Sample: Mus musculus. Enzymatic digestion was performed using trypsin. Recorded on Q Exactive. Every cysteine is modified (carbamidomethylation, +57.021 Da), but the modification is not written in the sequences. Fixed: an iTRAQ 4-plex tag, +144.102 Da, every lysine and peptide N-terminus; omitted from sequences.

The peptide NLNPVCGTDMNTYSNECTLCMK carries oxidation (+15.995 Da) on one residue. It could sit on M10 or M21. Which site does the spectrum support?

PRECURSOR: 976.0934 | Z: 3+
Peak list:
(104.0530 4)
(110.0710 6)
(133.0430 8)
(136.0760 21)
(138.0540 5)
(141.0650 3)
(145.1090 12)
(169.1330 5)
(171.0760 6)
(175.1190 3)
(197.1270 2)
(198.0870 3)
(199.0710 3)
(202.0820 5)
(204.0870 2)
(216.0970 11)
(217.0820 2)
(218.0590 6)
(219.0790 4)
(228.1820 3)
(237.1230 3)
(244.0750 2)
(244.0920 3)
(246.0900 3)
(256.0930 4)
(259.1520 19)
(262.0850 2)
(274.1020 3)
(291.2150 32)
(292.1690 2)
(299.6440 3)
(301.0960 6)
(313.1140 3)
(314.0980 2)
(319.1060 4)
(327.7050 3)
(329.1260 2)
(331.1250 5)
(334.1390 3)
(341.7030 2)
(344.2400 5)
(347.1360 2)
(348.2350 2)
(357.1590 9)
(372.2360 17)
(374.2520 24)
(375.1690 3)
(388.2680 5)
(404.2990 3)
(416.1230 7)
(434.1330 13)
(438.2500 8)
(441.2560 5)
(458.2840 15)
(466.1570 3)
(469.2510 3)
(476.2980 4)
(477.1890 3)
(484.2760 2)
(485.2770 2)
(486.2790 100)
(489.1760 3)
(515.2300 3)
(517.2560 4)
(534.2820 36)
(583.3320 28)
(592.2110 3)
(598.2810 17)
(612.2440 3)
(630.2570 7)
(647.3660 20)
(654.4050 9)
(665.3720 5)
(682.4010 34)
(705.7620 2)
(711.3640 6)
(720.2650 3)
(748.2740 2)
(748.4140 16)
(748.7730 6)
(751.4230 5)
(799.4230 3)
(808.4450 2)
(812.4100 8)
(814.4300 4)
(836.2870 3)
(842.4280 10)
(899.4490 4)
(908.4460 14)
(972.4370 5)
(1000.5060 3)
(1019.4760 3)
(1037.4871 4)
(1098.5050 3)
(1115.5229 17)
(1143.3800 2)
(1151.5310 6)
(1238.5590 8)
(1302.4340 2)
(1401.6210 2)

The modification is placed on M21, which gives NLNPVCGTDMNTYSNECTLCM[Oxidation]K. y2 at 438.2500, y3 at 598.2810 and y5 at 812.4100: consistent with M21, not with M10.

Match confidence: 0.99
Annotation: 104.05 = imm M | 133.04 = imm C(cam) | 136.08 = imm Y | 145.11 = whole tag | 169.13 = int. PV-CO | 197.13 = int. PV | 198.09 = int. NT-H2O | 199.07 = int. TD-H2O | 202.08 = int. SN | 216.10 = int. NT | 217.08 = int. TD | 218.06 = int. CG | 244.08 = int. CT-H2O | 244.09 = int. NE | 246.09 = int. MN | 256.09 = int. GTD-H2O | 259.15 = b1 | 262.09 = int. CT | 274.10 = int. GTD | 291.22 = y1 | 299.64 = y3++ | 301.10 = int. CGT-H2O | 313.11 = int. SNE-H2O | 319.11 = int. CGT | 329.13 = int. MNT-H2O | 331.13 = int. SNE | 344.24 = a2 | 347.14 = int. MNT | 357.16 = int. PVC | 372.24 = b2 | 374.25 = y2-CH4SO | 375.17 = int. CTL | 434.13 = int. CGTD | 438.25 = y2 | 458.28 = a3 | 469.25 = b3-NH3 | 486.28 = b3 | 515.23 = int. PVCGT | 534.28 = y3-CH4SO | 583.33 = b4 | 598.28 = y3 | 630.26 = int. PVCGTD | 647.37 = y4-CH4SO | 654.41 = a5 | 665.37 = b5-NH3 | 682.40 = b5 | 711.36 = y4 | 748.41 = y5-CH4SO | 812.41 = y5 | 814.43 = a6 | 842.43 = b6 | 899.45 = b7 | 908.45 = y6-CH4SO | 972.44 = y6 | 1000.51 = b8 | 1037.49 = y7-CH4SO | 1098.51 = b9-NH3 | 1115.52 = b9 | 1151.53 = y8-CH4SO | 1238.56 = y9-CH4SO | 1401.62 = y10-CH4SO